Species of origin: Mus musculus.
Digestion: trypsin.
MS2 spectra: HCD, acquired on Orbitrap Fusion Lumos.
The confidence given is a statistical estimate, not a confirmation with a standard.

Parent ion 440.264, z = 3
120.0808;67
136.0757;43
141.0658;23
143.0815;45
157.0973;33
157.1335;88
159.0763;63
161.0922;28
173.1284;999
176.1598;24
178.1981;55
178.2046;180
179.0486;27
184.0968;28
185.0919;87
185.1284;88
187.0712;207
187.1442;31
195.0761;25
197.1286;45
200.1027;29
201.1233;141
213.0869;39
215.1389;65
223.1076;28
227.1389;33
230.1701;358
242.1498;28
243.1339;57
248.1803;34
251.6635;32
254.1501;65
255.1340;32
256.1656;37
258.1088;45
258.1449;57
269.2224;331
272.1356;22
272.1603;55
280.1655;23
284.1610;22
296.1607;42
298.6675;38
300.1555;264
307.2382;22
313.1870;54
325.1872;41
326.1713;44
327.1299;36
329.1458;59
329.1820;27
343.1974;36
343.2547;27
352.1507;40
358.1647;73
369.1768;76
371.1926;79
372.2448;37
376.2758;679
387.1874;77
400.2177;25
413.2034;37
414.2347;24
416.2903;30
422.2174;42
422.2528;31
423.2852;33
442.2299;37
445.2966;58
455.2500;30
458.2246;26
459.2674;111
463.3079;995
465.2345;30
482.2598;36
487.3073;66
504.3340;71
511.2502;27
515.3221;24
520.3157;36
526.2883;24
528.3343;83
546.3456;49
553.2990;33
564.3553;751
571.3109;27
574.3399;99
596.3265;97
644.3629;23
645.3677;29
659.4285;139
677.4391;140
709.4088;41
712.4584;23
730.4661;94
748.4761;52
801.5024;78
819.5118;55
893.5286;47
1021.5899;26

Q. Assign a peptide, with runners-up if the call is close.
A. SLGEIAALTSK[TMT6plex]
Confidence in the match: near certain, 99%

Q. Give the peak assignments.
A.
m/z 143.0815: internal-AA
m/z 157.1335: internal-IA-CO
m/z 159.0763: internal-GE-CO
m/z 173.1284: a2
m/z 185.1284: internal-IA
m/z 187.0712: internal-GE
m/z 187.1442: internal-LT-CO
m/z 197.1286: internal-LT-H2O
m/z 201.1233: b2
m/z 215.1389: internal-LT
m/z 230.1701: cleaved tag
m/z 243.1339: internal-EI
m/z 256.1656: internal-IAA
m/z 258.1449: b3
m/z 300.1555: internal-LGE
m/z 369.1768: b4-H2O
m/z 371.1926: internal-GEIA
m/z 376.2758: y1
m/z 387.1874: b4
m/z 445.2966: y2-H2O
m/z 463.3079: y2
m/z 482.2598: b5-H2O
m/z 546.3456: y3-H2O
m/z 553.2990: b6-H2O
m/z 564.3553: y3
m/z 571.3109: b6
m/z 659.4285: y4-H2O
m/z 677.4391: y4
m/z 730.4661: y5-H2O
m/z 748.4761: y5
m/z 801.5024: y6-H2O
m/z 819.5118: y6